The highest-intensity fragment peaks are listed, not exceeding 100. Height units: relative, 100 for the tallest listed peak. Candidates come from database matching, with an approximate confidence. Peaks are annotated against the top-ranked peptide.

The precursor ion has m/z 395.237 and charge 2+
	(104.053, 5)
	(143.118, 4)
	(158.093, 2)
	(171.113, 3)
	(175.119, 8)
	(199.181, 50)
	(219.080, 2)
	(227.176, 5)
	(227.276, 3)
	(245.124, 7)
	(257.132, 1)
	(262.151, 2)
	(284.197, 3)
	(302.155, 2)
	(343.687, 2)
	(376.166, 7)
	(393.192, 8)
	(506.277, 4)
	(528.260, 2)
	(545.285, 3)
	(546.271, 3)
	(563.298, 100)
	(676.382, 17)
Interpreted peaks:
y1	175.119
y2	262.151
y3	393.192
y4	506.277
y5	563.298
y6	676.382
b2	227.176
b3	284.197
y1-NH3	158.093
y2-NH3	245.124
y3-NH3	376.166
y5-H2O	545.285
y5-NH3	546.271
a2	199.181
IG-CO internal	143.118
IG internal	171.113
MS internal	219.080
GIM internal	302.155
immonium M	104.053
Top candidate: LIGIMSR [high]
Monoisotopic mass: 788.4578 Da
Bonds covered: 6 of 6
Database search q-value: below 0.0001
Neutral mass: 788.459 Da

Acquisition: Cleavage enzyme: trypsin. Fragmentation used: HCD.